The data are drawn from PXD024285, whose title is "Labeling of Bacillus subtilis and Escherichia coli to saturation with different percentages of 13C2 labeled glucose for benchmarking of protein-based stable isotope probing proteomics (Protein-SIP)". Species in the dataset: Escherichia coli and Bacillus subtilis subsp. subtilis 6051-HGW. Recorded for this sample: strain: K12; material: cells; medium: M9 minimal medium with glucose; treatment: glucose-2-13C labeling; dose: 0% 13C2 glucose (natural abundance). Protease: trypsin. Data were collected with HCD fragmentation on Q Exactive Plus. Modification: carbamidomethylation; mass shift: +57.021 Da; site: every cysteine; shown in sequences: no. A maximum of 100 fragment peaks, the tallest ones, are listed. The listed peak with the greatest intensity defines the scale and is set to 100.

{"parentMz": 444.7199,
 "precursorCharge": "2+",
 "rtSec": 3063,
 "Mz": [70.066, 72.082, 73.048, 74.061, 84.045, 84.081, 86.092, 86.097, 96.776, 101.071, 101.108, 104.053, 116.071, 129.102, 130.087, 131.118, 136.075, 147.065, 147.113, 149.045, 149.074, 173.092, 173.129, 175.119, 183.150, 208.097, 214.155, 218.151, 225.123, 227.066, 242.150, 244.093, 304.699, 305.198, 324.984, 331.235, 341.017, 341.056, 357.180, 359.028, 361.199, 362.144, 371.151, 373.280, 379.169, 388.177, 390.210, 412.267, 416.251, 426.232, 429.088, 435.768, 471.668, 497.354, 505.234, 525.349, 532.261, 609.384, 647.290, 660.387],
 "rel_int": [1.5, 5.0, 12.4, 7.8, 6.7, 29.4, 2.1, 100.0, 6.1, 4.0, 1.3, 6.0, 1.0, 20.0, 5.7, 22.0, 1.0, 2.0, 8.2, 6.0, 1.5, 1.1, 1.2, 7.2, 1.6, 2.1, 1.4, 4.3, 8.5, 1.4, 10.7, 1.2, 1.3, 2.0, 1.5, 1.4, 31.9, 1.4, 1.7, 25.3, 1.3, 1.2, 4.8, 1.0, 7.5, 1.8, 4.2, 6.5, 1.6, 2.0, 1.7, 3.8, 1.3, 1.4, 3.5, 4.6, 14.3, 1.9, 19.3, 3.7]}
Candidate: LQDGNWR (0.98)
Mods: none
Precursor error: +0.3 ppm
Explained intensity: 42%
Cleavages seen: 5 of 6
From protein: Outer membrane protein assembly factor BamD (bamD, P0AC04)
Protein positions: 43-49
Protein's organism: Escherichia coli
Order not shown by the fragments: G4-N5
Identified fragments: immonium L/I 86.10 | y5 647.29 | y4 532.26 | b2 242.15 | b2-NH3 225.12 | y6-H2O++ 379.17 | y1 175.12 | immonium Q-NH3 84.05 | immonium Q 101.07 | y6++ 388.18 | b3 357.18 | a2 214.16 | y2 361.20
Looks chimeric with: RLAAITAQDSQR, 3+, precursor 443.91. Ions: y3 390.21 | b4 412.27 | y4 505.23 | b5 525.35